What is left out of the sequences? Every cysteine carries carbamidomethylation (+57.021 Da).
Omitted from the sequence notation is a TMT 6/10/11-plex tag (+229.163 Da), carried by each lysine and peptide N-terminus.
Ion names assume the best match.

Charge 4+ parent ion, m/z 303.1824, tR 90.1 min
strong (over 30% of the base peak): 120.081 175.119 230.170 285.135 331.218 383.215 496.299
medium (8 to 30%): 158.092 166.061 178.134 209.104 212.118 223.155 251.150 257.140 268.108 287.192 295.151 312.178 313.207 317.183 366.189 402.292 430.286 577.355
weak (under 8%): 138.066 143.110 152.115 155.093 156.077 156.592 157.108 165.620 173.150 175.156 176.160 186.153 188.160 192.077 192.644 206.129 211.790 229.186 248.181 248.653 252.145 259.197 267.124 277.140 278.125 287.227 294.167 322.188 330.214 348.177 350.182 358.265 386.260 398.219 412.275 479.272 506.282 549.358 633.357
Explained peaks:
175.119  y1+
312.178  y2+
156.592  y2++
383.215  y3+
496.299  y4+
248.653  y4++
633.357  y5+
317.183  y5++
211.790  y5+++
331.218  b1+
430.286  b2+
577.355  b3+
157.108  y1-H2O+
158.092  y1-NH3+
294.167  y2-H2O+
295.151  y2-NH3+
366.189  y3-NH3+
479.272  y4-NH3+
412.275  b2-H2O+
402.292  a2+
549.358  a3+
209.104  internal AH
223.155  internal HL-CO
251.150  internal HL
257.140  internal FH-CO
285.135  internal FH
322.188  internal HLA
398.219  internal FHL
120.081  Imm-F
230.170  whole tag
Best candidate: TVFHLAHR
Match confidence: secure
Mods: only the fixed ones
Chemical formula: C53[13C]4H89N16[15N]O12
Species: Homo sapiens
Residues whose order the peaks leave open: none

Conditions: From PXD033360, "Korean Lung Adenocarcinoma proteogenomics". Sample organism: Homo sapiens. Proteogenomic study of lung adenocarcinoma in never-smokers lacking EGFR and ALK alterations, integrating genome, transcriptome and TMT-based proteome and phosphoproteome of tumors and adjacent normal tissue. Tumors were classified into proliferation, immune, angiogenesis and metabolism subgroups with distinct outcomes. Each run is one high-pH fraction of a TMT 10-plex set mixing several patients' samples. Sample conditions: material: lung tissue; clinical group: never-smoker lung adenocarcinoma without EGFR or ALK alteration; extract: tryptic peptides, high-pH reversed-phase fraction, global proteome; fraction: 19. Enzymatic digestion was performed using trypsin. The instrument in this experiment was Q Exactive; ions were fragmented by HCD.